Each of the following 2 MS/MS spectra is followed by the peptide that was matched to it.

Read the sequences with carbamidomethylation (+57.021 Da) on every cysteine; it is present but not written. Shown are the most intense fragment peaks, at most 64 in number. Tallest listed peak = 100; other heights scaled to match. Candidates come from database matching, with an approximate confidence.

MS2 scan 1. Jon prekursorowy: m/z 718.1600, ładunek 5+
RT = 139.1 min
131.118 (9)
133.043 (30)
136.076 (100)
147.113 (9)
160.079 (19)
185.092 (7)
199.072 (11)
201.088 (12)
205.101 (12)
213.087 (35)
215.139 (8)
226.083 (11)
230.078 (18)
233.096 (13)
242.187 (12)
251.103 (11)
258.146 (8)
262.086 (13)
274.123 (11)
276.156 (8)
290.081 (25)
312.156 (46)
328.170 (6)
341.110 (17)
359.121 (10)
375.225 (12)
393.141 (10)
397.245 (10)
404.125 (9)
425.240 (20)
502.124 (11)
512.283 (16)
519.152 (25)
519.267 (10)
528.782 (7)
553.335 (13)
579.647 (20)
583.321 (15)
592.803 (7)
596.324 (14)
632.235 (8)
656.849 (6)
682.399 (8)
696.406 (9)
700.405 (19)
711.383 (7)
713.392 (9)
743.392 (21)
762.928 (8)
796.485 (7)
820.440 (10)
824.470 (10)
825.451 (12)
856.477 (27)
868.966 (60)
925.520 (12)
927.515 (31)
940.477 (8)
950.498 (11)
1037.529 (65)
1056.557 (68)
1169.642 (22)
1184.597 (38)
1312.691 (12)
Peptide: MTLLHFLAELCENDYPDVLKFPDELAHVEK
How sure: near certain, 99%
Annotated peaks:
imm(Y) 136.076
b9 1056.557
y9 1037.529
y15^2+ 868.966
internal PDV 312.156
y10 1184.597
internal PD 213.087
b8 927.515
imm(C(cam)) 133.043
b7 856.477
internal CEND 519.152
internal CE 290.081
b10 1169.642
b6 743.392
internal PDVL 425.240
y15^3+ 579.647
internal PDVLKF 700.405
internal ND 230.078
internal END-H2O 341.110
y4 512.283
y5 583.321
b5 596.324
internal CE-CO 262.086
internal PDVLK 553.335
b2 233.096
internal AE 201.088
internal LK 242.187
y11 1312.691
y7 825.451
a2 205.101
y3 375.225
y16^2+ 950.498
internal LC 274.123
y14^2+ 820.440
internal END 359.121
y9^2+ 519.267
internal NDY 393.141
internal CEN 404.125
y1 147.113
y6 696.406
y12^2+ 713.392
y2-H2O 258.146
y2 276.156
y13^2+ 762.928
y8 940.477
internal TL 215.139
y10^2+ 592.803
internal PD-CO 185.092
b9^2+ 528.782
b3-H2O 328.170
y11^2+ 656.849

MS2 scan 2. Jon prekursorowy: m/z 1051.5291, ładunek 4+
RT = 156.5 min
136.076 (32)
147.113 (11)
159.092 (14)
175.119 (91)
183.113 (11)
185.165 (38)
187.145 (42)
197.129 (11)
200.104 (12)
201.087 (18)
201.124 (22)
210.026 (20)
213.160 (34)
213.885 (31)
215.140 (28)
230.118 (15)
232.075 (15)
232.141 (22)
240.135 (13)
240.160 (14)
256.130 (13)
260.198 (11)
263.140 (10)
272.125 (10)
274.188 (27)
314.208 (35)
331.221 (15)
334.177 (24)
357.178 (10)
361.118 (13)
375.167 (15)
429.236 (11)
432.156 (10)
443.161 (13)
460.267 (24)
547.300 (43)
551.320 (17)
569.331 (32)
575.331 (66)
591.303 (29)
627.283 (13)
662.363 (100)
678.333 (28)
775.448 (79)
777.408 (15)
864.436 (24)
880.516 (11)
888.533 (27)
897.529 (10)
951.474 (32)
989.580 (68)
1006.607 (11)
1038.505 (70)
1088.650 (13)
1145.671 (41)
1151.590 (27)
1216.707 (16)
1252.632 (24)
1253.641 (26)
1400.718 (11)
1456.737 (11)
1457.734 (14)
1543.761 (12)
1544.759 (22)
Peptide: ELEEQHGIHCNMTLLFSFAQAVACAEAGVTLISPFVGR
How sure: very likely, 90%
Annotated peaks:
y6 662.363
y1 175.119
y7 775.448
y9 989.580
y5 575.331
y11 1145.671
internal VTL 314.208
a2 215.140
y8 888.533
y4-H2O 460.267
y2 232.141
y12 1216.707
y10 1088.650
internal CAE 361.118
internal ACAE 432.156
internal EAGV 357.178
internal AEA 272.125

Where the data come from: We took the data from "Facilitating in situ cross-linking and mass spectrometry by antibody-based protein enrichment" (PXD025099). The sample was obtained from Homo sapiens. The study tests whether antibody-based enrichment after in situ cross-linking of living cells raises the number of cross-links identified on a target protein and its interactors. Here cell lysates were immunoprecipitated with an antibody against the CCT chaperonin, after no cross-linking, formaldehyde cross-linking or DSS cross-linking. Sample conditions: material: cells; treatment: in situ cross-linking with DSS; extract: anti-CCT antibody immunoprecipitation. Digestion of the proteins employed trypsin. Setup: Q Exactive HF, HCD.